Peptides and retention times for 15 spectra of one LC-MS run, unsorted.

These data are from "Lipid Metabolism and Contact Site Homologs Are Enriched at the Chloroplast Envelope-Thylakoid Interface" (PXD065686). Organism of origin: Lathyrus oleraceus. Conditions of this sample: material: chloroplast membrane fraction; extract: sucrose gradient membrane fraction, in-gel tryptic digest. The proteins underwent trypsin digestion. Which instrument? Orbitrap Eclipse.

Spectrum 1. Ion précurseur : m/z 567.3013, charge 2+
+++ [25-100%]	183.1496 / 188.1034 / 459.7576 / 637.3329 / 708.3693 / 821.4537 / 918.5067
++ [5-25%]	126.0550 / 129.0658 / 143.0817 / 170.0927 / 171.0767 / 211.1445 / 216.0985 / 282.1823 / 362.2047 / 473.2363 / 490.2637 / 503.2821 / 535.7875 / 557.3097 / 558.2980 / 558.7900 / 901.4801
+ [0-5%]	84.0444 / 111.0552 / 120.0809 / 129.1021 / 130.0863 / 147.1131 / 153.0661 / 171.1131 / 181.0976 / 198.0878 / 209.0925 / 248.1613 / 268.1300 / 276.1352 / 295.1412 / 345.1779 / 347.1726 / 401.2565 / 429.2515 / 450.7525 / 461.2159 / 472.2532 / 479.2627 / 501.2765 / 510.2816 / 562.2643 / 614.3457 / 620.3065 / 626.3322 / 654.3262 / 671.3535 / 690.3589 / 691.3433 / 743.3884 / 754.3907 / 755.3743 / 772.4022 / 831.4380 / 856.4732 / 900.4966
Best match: NTPLAFQNTK
Posterior probability: 99%
Alternative assignments: -
Interpreted peaks: 84.0444 [imm Q-17], 120.0809 [imm F], 129.1021 [y1-18], 130.0863 [y1-17], 147.1131 [y1], 183.1496 [int. PL-28], 188.1034 [a2], 198.0878 [b2-18], 211.1445 [int. PL], 216.0985 [b2], 248.1613 [y2], 276.1352 [int. FQ], 282.1823 [int. PLA], 295.1412 [b3-18], 345.1779 [y3-17], 347.1726 [int. AFQ], 362.2047 [y3], 429.2515 [int. PLAF], 450.7525 [y8-18^2+], 459.7576 [y8^2+], 461.2159 [int. AFQN], 472.2532 [y4-18], 473.2363 [y4-17], 479.2627 [b5-18], 490.2637 [y4], 501.2765 [y9-18^2+], 510.2816 [y9^2+], 557.3097 [int. PLAFQ], 558.2980 [p-18^2+], 558.7900 [p-17^2+], 620.3065 [y5-17], 626.3322 [b6-18], 637.3329 [y5], 671.3535 [int. PLAFQN], 690.3589 [y6-18], 691.3433 [y6-17], 708.3693 [y6], 754.3907 [b7-18], 755.3743 [b7-17], 772.4022 [b7], 821.4537 [y7], 900.4966 [y8-18], 901.4801 [y8-17], 918.5067 [y8]
Eluted at 32.7 min

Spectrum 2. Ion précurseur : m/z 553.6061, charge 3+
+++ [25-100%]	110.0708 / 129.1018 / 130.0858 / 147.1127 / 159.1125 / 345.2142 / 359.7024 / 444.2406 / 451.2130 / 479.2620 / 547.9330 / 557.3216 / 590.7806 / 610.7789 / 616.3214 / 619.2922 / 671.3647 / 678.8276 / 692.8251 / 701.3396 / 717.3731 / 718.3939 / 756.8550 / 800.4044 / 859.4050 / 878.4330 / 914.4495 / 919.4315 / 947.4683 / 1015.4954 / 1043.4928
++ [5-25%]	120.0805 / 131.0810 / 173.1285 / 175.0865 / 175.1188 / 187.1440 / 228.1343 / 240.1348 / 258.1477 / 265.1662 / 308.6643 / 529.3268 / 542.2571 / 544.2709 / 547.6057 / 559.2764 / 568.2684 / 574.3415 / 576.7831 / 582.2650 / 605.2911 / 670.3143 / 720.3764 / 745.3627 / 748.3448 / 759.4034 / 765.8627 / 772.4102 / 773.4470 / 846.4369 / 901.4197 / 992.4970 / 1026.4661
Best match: RTWLNENEHGFQK
Posterior probability: 99%
Alternative assignments: -
Interpreted peaks: 110.0708 [imm H], 120.0805 [imm F], 129.1018 [y1-18], 130.0858 [y1-17], 147.1127 [y1], 228.1343 [int. LN], 240.1348 [y4^2+], 258.1477 [y2-17], 308.6643 [y5^2+], 444.2406 [b3], 479.2620 [y4], 529.3268 [a4], 547.6057 [p-18^3+], 547.9330 [p-17^3+], 557.3216 [b4], 582.2650 [b9-17^2+], 590.7806 [b9^2+], 610.7789 [b10-17^2+], 616.3214 [y5], 619.2922 [b10^2+], 671.3647 [b5], 692.8251 [b11^2+], 701.3396 [y11^2+], 745.3627 [y6], 748.3448 [b12-17^2+], 756.8550 [b12^2+], 772.4102 [a6], 800.4044 [b6], 859.4050 [y7], 914.4495 [b7], 1015.4954 [a8], 1026.4661 [b8-17], 1043.4928 [b8]
Eluted at 29.5 min

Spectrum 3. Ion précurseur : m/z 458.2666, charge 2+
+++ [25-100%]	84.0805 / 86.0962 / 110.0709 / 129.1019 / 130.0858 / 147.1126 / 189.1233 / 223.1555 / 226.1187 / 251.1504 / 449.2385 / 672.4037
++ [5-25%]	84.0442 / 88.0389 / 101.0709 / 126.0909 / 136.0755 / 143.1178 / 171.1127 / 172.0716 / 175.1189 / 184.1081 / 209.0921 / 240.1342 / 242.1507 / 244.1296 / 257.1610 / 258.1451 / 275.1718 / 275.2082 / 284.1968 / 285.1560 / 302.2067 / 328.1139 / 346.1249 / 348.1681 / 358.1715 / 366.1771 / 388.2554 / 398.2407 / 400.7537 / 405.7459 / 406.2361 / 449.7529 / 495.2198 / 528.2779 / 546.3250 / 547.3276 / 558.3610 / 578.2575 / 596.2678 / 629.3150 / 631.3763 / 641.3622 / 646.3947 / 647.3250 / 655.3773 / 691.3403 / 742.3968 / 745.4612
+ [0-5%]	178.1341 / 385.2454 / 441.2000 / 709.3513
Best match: DKNGLLQK
Posterior probability: 99%
Alternative assignments: -
Interpreted peaks: 84.0442 [imm Q-17], 84.0805 [imm K-17], 86.0962 [imm L/I], 88.0389 [a1], 101.0709 [imm Q], 129.1019 [y1-18], 130.0858 [y1-17], 147.1126 [y1], 226.1187 [b2-18], 244.1296 [b2], 257.1610 [y2-18], 258.1451 [y2-17], 275.1718 [y2], 284.1968 [int. GLL], 285.1560 [int. NGL], 358.1715 [b3], 388.2554 [y3], 398.2407 [int. NGLL], 400.7537 [y7^2+], 449.7529 [p-17^2+], 528.2779 [b5], 558.3610 [y5], 641.3622 [b6], 655.3773 [y6-17], 672.4037 [y6]
Eluted at 14.3 min

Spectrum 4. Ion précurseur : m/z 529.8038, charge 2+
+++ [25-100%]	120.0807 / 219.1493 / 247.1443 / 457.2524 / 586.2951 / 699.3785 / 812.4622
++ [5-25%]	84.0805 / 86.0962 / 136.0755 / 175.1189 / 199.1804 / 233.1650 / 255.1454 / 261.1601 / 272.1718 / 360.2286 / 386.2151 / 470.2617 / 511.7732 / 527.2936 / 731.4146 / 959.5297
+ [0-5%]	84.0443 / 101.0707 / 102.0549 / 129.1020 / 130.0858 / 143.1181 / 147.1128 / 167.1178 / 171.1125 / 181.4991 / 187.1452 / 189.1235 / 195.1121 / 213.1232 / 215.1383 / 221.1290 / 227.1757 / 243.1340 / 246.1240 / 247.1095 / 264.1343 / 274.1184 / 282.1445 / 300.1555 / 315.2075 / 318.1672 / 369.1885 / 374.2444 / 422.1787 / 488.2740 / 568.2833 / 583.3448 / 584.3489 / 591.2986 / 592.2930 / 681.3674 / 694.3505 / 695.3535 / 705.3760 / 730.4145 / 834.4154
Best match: VFLLEANPR
Posterior probability: 99%
Alternative assignments: -
Interpreted peaks: 84.0443 [imm E-18], 86.0962 [imm L/I], 102.0549 [imm E], 120.0807 [imm F], 175.1189 [y1], 199.1804 [int. LL-28], 215.1383 [int. LE-28], 219.1493 [a2], 227.1757 [int. LL], 233.1650 [int. FL-28], 243.1340 [int. LE], 247.1443 [b2], 255.1454 [y2-17], 261.1601 [int. FL], 272.1718 [y2], 360.2286 [b3], 369.1885 [y3-17], 374.2444 [int. FLL], 386.2151 [y3], 457.2524 [y4], 568.2833 [y5-18], 584.3489 [b5-18], 586.2951 [y5], 681.3674 [y6-18], 699.3785 [y6], 812.4622 [y7], 959.5297 [y8]
Eluted at 61.1 min

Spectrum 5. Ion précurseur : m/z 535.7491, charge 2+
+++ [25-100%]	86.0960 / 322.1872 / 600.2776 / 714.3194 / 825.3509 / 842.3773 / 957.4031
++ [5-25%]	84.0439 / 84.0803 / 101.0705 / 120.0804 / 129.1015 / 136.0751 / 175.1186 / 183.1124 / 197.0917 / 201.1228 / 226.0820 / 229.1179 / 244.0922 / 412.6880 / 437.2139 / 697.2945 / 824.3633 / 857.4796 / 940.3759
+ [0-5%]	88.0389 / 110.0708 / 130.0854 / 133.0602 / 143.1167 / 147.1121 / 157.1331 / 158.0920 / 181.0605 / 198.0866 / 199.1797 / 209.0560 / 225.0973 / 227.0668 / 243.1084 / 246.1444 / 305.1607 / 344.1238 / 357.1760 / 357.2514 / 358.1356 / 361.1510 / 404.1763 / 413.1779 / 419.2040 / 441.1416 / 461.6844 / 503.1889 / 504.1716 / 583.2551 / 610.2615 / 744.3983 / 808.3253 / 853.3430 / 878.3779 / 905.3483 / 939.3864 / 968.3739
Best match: LDQNYDFR
Posterior probability: 99%
Alternative assignments: -
Interpreted peaks: 84.0439 [imm Q-17], 86.0960 [imm L/I], 88.0389 [imm D], 101.0705 [imm Q], 120.0804 [imm F], 136.0751 [imm Y], 158.0920 [y1-17], 175.1186 [y1], 201.1228 [a2], 229.1179 [b2], 243.1084 [int. QN], 244.0922 [int. DQ], 305.1607 [y2-17], 322.1872 [y2], 357.1760 [b3], 358.1356 [int. DQN], 412.6880 [y6-18^2+], 413.1779 [y6-17^2+], 419.2040 [y3-18], 437.2139 [y3], 583.2551 [y4-17], 600.2776 [y4], 697.2945 [y5-17], 714.3194 [y5], 824.3633 [y6-18], 825.3509 [y6-17], 842.3773 [y6], 939.3864 [y7-18], 940.3759 [y7-17], 957.4031 [y7]
Eluted at 36.3 min

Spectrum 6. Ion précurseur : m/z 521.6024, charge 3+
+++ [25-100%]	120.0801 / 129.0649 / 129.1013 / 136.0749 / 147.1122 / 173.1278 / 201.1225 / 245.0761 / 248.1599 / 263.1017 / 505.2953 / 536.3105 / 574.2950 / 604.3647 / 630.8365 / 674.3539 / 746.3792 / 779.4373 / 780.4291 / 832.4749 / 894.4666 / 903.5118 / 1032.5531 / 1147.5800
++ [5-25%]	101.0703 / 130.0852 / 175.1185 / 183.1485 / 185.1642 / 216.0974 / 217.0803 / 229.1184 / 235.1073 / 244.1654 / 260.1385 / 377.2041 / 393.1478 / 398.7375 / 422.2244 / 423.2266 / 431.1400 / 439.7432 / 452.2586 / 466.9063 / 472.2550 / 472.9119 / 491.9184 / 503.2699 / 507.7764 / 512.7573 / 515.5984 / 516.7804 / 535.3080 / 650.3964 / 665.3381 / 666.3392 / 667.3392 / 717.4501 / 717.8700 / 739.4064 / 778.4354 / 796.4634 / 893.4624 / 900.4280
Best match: AGSSIDEADIVKETK
Posterior probability: 99%
Alternative assignments: -
Interpreted peaks: 101.0703 [a2], 129.0649 [b2], 129.1013 [y1-18], 130.0852 [y1-17], 147.1122 [y1], 173.1278 [int. SI-28], 201.1225 [int. SI], 216.0974 [b3], 217.0803 [int. DE-28], 229.1184 [int. ID], 245.0761 [int. DE], 248.1599 [y2], 377.2041 [y3], 431.1400 [int. DEAD], 452.2586 [y8^2+], 505.2953 [y4], 507.7764 [y9-18^2+], 515.5984 [p-18^3+], 516.7804 [y9^2+], 574.2950 [y10^2+], 604.3647 [y5], 630.8365 [y11^2+], 674.3539 [y12^2+], 717.4501 [y6], 717.8700 [y13^2+], 746.3792 [y14^2+], 832.4749 [y7], 903.5118 [y8], 1032.5531 [y9], 1147.5800 [y10]
Eluted at 40.0 min

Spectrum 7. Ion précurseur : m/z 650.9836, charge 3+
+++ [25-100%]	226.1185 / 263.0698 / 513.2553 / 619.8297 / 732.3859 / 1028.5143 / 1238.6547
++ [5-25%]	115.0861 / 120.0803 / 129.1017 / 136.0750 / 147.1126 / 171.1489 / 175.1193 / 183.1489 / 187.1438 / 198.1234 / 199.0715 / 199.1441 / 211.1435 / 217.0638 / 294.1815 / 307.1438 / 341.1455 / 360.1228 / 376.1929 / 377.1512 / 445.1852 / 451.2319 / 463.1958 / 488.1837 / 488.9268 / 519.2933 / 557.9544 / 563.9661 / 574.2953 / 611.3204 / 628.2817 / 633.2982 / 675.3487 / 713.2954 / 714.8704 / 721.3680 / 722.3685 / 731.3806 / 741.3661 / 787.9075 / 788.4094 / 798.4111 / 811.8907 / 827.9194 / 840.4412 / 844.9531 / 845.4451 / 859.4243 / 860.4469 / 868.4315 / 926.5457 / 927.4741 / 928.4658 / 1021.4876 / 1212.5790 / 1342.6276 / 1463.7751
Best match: M[Oxidation]DPQPQPLTSVIDHGGSR
Posterior probability: 99%
Alternative assignments: -
Interpreted peaks: 175.1193 [y1], 183.1489 [int. PL-28], 198.1234 [int. PQ-28], 199.0715 [b2-64], 211.1435 [int. PL], 226.1185 [int. PQ], 263.0698 [b2], 341.1455 [int. DPQ], 360.1228 [b3], 376.1929 [y4], 451.2319 [int. PQPQ], 488.1837 [b4], 513.2553 [y5], 611.3204 [y12-17^2+], 619.8297 [y12^2+], 628.2817 [y6], 675.3487 [y13-17^2+], 713.2954 [b6], 732.3859 [y14^2+], 741.3661 [y7], 787.9075 [y15-17^2+], 788.4094 [y15-17^2+ M+1], 840.4412 [y8], 927.4741 [y9], 1028.5143 [y10], 1238.6547 [y12], 1463.7751 [y14]
Eluted at 54.3 min

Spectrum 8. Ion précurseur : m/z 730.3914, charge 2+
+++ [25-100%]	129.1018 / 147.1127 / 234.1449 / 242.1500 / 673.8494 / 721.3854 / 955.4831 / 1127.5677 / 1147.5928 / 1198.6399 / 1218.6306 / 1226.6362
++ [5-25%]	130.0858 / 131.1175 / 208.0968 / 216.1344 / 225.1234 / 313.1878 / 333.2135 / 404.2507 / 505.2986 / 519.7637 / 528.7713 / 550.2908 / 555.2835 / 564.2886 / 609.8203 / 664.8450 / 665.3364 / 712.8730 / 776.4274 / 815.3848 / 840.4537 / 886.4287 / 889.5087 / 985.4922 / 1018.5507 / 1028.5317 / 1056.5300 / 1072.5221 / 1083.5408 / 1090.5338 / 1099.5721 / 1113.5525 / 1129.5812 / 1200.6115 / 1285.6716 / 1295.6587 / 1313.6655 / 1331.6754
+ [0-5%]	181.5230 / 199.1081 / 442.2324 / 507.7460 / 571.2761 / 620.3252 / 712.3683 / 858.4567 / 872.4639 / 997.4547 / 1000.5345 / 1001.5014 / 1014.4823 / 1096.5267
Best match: LQAEELRDTAVSK
Posterior probability: 99%
Alternative assignments: -
Interpreted peaks: 129.1018 [y1-18], 130.0858 [y1-17], 147.1127 [y1], 216.1344 [y2-18], 225.1234 [b2-17], 234.1449 [y2], 242.1500 [b2], 313.1878 [b3], 333.2135 [y3], 404.2507 [y4], 442.2324 [b4], 505.2986 [y5], 519.7637 [b9-18^2+], 528.7713 [b9^2+], 555.2835 [b10-18^2+], 564.2886 [b10^2+], 571.2761 [b5], 609.8203 [y11^2+], 620.3252 [y6], 664.8450 [y12-18^2+], 665.3364 [y12-17^2+], 673.8494 [y12^2+], 721.3854 [p-18^2+], 776.4274 [y7], 840.4537 [b7], 889.5087 [y8], 955.4831 [b8], 1000.5345 [y9-18], 1018.5507 [y9], 1028.5317 [a9], 1056.5300 [b9], 1099.5721 [a10], 1127.5677 [b10], 1129.5812 [y10-18], 1147.5928 [y10], 1198.6399 [a11], 1200.6115 [y11-18], 1218.6306 [y11], 1226.6362 [b11], 1285.6716 [a12], 1295.6587 [b12-18], 1313.6655 [b12]
Eluted at 31.4 min

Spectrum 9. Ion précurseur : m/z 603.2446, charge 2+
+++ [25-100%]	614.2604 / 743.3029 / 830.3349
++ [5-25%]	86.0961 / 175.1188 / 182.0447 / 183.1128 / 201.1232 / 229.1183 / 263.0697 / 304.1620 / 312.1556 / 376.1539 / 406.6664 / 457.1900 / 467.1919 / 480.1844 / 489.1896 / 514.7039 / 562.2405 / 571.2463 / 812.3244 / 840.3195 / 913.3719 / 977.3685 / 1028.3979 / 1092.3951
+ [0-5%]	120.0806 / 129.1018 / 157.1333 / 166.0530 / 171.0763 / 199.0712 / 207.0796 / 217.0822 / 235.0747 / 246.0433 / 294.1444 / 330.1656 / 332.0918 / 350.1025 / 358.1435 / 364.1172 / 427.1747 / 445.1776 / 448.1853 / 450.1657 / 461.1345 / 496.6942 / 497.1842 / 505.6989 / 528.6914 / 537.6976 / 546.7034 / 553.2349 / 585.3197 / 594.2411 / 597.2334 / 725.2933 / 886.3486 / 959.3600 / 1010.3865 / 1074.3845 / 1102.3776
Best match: LDM[Oxidation]SEYM[Oxidation]ER
Posterior probability: 99%
Alternative assignments: -
Interpreted peaks: 86.0961 [imm L/I], 175.1188 [y1], 199.0712 [int. SE-18], 201.1232 [a2], 207.0796 [int. M[Oxidation]S-28], 217.0822 [int. SE], 229.1183 [b2], 235.0747 [int. M[Oxidation]S], 263.0697 [int. DM[Oxidation]], 304.1620 [y2], 312.1556 [b3-64], 332.0918 [int. DM[Oxidation]S-18], 350.1025 [int. DM[Oxidation]S], 358.1435 [b3-18], 364.1172 [int. M[Oxidation]SE], 376.1539 [b3], 406.6664 [y6-18^2+], 445.1776 [b4-18], 457.1900 [y7-64^2+], 480.1844 [y7-18^2+], 489.1896 [y7^2+], 514.7039 [y8-64^2+], 537.6976 [y8-18^2+], 546.7034 [y8^2+], 571.2463 [p-64^2+], 594.2411 [p-18^2+], 597.2334 [y4-17], 614.2604 [y4], 725.2933 [y5-18], 743.3029 [y5], 812.3244 [y6-18], 830.3349 [y6], 913.3719 [y7-64], 959.3600 [y7-18], 977.3685 [y7], 1028.3979 [y8-64], 1074.3845 [y8-18], 1092.3951 [y8]
Eluted at 34.7 min

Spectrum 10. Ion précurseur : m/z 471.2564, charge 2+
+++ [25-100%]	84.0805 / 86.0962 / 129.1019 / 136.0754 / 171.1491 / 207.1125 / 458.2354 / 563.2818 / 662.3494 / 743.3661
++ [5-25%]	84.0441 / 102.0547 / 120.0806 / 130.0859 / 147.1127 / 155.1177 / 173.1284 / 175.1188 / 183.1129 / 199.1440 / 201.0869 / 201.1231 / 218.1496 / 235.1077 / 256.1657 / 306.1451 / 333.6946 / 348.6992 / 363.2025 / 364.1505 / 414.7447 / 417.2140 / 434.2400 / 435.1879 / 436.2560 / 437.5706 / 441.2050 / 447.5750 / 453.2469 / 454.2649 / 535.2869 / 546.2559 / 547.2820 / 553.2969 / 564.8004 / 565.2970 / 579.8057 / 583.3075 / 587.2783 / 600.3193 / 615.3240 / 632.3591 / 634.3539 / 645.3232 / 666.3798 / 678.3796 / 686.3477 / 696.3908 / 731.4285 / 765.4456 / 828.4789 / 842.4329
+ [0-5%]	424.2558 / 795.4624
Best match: VVGVEPADR
Posterior probability: 99%
Alternative assignments: -
Interpreted peaks: 84.0441 [imm E-18], 102.0547 [imm E], 171.1491 [a2], 175.1188 [y1], 199.1440 [b2], 256.1657 [b3], 441.2050 [y4-17], 458.2354 [y4], 587.2783 [y5], 634.3539 [b7-18], 686.3477 [y6], 743.3661 [y7], 842.4329 [y8]
Eluted at 18.7 min

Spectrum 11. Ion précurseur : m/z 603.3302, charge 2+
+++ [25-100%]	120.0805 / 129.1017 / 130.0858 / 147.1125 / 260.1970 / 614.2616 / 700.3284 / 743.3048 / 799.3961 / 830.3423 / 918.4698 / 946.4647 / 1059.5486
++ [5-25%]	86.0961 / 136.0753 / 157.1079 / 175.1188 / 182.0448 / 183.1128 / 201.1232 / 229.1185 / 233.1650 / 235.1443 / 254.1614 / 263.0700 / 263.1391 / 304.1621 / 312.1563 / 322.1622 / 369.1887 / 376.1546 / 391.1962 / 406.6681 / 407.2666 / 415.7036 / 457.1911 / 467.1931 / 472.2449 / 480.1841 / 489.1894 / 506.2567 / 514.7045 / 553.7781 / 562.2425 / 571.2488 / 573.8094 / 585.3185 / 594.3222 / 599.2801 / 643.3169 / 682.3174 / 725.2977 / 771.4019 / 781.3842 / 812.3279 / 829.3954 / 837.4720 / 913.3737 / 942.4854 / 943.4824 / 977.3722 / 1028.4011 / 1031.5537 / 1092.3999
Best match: RPDTETVFLK
Posterior probability: 99%
Alternative assignments: -
Interpreted peaks: 86.0961 [imm L/I], 120.0805 [imm F], 129.1017 [y1-18], 130.0858 [y1-17], 147.1125 [y1], 183.1128 [int. TV-18], 201.1232 [int. TV], 254.1614 [b2], 260.1970 [y2], 369.1887 [b3], 391.1962 [b7-18^2+], 407.2666 [y3], 594.3222 [p-18^2+], 599.2801 [b5], 682.3174 [b6-18], 700.3284 [b6], 771.4019 [a7], 781.3842 [b7-18], 799.3961 [b7], 837.4720 [y7], 918.4698 [a8], 946.4647 [b8], 1031.5537 [a9], 1059.5486 [b9]
Likely interfering peptide: LDM[Oxidation]SEYM[Oxidation]ER, 2+, precursor 603.24. Ions: 175.1188 [y1], 229.1185 [b2], 304.1621 [y2], 376.1546 [b3], 614.2616 [y4], 743.3048 [y5], 977.3722 [y7], 1092.3999 [y8]
Eluted at 35.1 min

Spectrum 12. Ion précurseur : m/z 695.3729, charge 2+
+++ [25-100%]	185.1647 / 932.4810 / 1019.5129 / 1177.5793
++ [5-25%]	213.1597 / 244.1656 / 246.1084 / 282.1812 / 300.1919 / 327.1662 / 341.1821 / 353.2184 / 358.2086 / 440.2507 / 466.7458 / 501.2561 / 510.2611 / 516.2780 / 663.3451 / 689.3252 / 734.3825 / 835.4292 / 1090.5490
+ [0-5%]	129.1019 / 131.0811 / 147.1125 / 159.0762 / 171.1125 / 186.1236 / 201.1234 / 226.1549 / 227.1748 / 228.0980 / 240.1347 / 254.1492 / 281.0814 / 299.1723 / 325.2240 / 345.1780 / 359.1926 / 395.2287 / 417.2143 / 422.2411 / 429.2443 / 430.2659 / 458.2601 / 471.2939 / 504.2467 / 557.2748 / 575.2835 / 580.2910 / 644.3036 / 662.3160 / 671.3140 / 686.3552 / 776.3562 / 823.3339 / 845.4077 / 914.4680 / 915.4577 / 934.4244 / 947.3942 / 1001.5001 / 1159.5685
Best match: VLSASPTAFSANPK
Posterior probability: 99%
Alternative assignments: -
Interpreted peaks: 129.1019 [y1-18], 131.0811 [int. SA-28], 147.1125 [y1], 159.0762 [int. SA], 185.1647 [a2], 201.1234 [int. LS], 213.1597 [b2], 226.1549 [y2-18], 228.0980 [int. SAS-18], 244.1656 [y2], 246.1084 [int. SAS], 282.1812 [b3-18], 300.1919 [b3], 341.1821 [y3-17], 353.2184 [b4-18], 358.2086 [y3], 359.1926 [int. LSAS], 417.2143 [int. PTAF], 429.2443 [y4], 430.2659 [a5], 440.2507 [b5-18], 458.2601 [b5], 466.7458 [y9^2+], 501.2561 [y10-18^2+], 504.2467 [int. PTAFS], 510.2611 [y10^2+], 516.2780 [y5], 575.2835 [int. PTAFSA], 580.2910 [y12-18^2+], 663.3451 [y6], 734.3825 [y7], 835.4292 [y8], 914.4680 [y9-18], 915.4577 [y9-17], 932.4810 [y9], 1001.5001 [y10-18], 1019.5129 [y10], 1090.5490 [y11], 1159.5685 [y12-18], 1177.5793 [y12]
Eluted at 48.4 min

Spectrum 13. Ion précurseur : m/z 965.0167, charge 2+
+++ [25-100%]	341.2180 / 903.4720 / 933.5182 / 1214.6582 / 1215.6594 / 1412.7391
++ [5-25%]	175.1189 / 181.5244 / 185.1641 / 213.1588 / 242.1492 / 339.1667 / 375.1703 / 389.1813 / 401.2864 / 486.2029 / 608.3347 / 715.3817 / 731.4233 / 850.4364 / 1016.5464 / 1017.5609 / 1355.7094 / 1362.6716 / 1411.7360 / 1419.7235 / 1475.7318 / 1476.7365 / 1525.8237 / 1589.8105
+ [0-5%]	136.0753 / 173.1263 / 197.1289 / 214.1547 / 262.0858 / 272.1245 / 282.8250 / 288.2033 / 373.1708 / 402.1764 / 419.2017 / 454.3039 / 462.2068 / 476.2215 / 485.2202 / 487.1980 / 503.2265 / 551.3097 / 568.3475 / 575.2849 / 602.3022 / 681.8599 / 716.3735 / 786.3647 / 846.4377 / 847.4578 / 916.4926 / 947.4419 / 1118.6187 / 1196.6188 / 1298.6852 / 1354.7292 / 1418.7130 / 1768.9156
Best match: VIQLGGM[Oxidation]PTIGDC[Carbamidomethyl]AVILR
Posterior probability: 99%
Alternative assignments: -
Interpreted peaks: 175.1189 [y1], 185.1641 [a2], 213.1588 [b2], 262.0858 [int. GGM[Oxidation]], 288.2033 [y2], 341.2180 [b3], 375.1703 [int. LGGM[Oxidation]], 401.2864 [y3], 454.3039 [b4], 568.3475 [b6], 715.3817 [b7], 731.4233 [y6], 850.4364 [y16-17^2+], 903.4720 [y8], 1016.5464 [y9], 1214.6582 [y11], 1411.7360 [y14-64], 1418.7130 [y13], 1475.7318 [y14]
Eluted at 84.9 min

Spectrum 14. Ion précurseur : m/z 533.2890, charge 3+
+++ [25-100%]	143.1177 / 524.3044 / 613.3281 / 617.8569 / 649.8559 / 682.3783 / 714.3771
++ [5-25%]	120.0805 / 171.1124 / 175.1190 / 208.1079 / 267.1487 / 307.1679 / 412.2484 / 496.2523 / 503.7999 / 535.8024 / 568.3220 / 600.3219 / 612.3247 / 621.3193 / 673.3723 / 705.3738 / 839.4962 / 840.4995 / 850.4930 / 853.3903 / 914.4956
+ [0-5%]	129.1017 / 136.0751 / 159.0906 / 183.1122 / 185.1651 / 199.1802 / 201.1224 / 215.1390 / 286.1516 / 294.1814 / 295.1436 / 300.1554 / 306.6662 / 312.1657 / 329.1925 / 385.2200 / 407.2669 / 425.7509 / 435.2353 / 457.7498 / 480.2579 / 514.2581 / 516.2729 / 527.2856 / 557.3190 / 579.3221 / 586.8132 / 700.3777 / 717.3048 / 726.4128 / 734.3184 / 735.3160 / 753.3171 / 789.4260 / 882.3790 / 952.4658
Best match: GLEVERPPVWLM[Oxidation]R
Posterior probability: 99%
Alternative assignments: -
Interpreted peaks: 143.1177 [a2], 159.0906 [imm W], 171.1124 [b2], 175.1190 [y1], 294.1814 [int. PPV], 300.1554 [b3], 385.2200 [int. VER], 425.7509 [y7-64^2+], 435.2353 [y3], 457.7498 [y7^2+], 480.2579 [int. ERPP], 503.7999 [y8-64^2+], 527.2856 [p-18^3+], 535.8024 [y8^2+], 557.3190 [y4-64], 568.3220 [y9-64^2+], 600.3219 [y9^2+], 617.8569 [y10-64^2+], 621.3193 [y4], 649.8559 [y10^2+], 682.3783 [y11-64^2+], 705.3738 [y11-18^2+], 714.3771 [y11^2+], 850.4930 [y7-64], 914.4956 [y7]
Eluted at 70.5 min

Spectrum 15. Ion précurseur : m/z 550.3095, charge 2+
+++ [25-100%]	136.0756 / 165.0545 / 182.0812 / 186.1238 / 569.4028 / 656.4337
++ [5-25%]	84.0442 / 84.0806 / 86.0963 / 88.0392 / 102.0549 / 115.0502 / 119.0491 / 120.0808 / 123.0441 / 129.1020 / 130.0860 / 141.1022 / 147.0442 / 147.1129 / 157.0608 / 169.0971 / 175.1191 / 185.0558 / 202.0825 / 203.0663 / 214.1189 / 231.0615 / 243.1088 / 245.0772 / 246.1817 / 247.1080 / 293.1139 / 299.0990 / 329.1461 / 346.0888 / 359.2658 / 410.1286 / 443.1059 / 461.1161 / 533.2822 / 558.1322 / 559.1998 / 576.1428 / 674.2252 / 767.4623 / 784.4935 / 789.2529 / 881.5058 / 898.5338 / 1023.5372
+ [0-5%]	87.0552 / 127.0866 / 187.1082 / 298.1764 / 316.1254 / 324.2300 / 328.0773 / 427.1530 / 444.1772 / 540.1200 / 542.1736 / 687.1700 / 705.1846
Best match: SNNQSPLIVK
Posterior probability: 99%
Alternative assignments: -
Interpreted peaks: 84.0442 [imm Q-17], 84.0806 [imm K-17], 86.0963 [imm L/I], 87.0552 [imm N], 129.1020 [y1-18], 130.0860 [y1-17], 147.1129 [y1], 185.0558 [b2-17], 202.0825 [b2], 246.1817 [y2], 298.1764 [int. SPL], 299.0990 [b3-17], 316.1254 [b3], 324.2300 [int. PLI], 359.2658 [y3], 427.1530 [b4-17], 569.4028 [y5], 656.4337 [y6], 767.4623 [y7-17], 784.4935 [y7], 881.5058 [y8-17], 898.5338 [y8]
Eluted at 27.6 min